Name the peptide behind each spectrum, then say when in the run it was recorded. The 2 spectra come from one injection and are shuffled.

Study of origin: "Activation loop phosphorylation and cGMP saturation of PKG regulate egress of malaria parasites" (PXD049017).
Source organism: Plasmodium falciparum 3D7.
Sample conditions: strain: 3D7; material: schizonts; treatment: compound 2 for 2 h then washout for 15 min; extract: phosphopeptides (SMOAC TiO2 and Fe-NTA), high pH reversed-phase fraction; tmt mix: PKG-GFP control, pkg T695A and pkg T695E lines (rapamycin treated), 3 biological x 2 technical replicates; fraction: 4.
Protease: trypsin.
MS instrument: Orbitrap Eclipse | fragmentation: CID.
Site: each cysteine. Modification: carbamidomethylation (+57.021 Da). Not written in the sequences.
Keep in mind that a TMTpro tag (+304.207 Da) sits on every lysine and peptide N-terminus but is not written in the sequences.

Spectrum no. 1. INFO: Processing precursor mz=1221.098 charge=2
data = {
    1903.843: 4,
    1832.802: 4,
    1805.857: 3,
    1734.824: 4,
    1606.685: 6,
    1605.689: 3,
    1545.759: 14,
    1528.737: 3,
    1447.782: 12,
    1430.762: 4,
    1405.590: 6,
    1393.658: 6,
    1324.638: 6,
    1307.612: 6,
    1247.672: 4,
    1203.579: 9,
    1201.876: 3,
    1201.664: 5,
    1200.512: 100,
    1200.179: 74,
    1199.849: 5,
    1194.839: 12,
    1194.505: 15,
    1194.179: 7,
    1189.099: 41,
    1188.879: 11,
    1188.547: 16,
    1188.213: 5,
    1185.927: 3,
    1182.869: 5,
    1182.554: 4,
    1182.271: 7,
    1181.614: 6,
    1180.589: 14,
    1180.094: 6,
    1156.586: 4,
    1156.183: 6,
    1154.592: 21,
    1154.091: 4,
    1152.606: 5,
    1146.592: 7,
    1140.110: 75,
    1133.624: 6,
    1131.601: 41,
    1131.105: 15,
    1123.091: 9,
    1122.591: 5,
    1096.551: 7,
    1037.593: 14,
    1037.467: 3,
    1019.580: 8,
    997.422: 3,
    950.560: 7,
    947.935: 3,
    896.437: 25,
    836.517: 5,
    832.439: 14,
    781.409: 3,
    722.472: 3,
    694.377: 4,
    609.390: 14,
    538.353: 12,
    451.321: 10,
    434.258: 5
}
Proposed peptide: EM[+15.9949]LSDSLNNS[+79.9663]NNIASK
Estimated confidence: very high, 99%
Peak assignments: 434.26: b1 | 451.32: y1 | 538.35: y2 | 609.39: y3 | 694.38: b3 | 722.47: y4 | 781.41: b4 | 832.44: b5-CH4SO | 836.52: y5 | 896.44: b5 | 950.56: y6 | 1019.58: y7-H3PO4 | 1096.55: b7 | 1133.62: y8-H3PO4 | 1146.59: b8-CH4SO | 1189.10: p-CH4SO²⁺ | 1247.67: y9-H3PO4 | 1307.61: b9-NH3 | 1324.64: b9 | 1393.66: b10-H3PO4 | 1447.78: y11-H3PO4 | 1528.74: y11-NH3 | 1545.76: y11 | 1605.69: b11 | 1606.69: b11+i | 1734.82: b13-H3PO4 | 1805.86: b14-H3PO4 | 1832.80: b13 | 1903.84: b14
Eluted at 78.2 min

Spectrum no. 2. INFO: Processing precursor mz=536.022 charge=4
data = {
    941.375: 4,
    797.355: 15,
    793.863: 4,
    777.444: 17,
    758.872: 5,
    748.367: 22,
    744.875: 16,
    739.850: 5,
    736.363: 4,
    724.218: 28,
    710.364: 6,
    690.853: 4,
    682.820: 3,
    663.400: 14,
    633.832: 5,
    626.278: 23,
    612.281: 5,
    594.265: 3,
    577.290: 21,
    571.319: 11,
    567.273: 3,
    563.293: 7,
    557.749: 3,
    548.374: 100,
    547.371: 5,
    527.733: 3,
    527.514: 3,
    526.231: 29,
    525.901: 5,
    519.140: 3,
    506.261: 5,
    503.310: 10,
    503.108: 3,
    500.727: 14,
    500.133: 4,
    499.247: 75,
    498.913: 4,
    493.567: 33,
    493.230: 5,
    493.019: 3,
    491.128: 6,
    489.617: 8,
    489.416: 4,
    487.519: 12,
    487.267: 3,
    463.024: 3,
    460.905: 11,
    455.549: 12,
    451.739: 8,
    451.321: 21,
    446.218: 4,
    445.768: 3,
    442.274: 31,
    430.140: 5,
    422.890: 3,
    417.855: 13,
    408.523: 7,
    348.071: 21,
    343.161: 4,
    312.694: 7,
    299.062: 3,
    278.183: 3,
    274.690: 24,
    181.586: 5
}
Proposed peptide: HIS[+79.9663]YDNHLNDPK
Estimated confidence: very high, 99%
Peak assignments: 274.69: y2²⁺ | 278.18: b2²⁺ | 312.69: b3-H3PO4²⁺ | 343.16: int LND | 417.86: b7³⁺ | 442.27: b1 | 445.77: y5²⁺ | 451.32: y1 | 451.74: b5-H3PO4²⁺ | 455.55: b8³⁺ | 493.57: b9³⁺ | 500.73: b5²⁺ | 548.37: y2 | 557.75: b6²⁺ | 567.27: y11³⁺ | 571.32: y7²⁺ | 577.29: b7-H3PO4²⁺ | 626.28: b7²⁺ | 633.83: b8-H3PO4²⁺ | 663.40: y3 | 682.82: b8²⁺ | 690.85: b9-H3PO4²⁺ | 710.36: y9²⁺ | 744.88: y10-H3PO4²⁺ | 748.37: b10-H3PO4²⁺ | 777.44: y4 | 793.86: y10²⁺ | 797.36: b10²⁺
Eluted at 51.8 min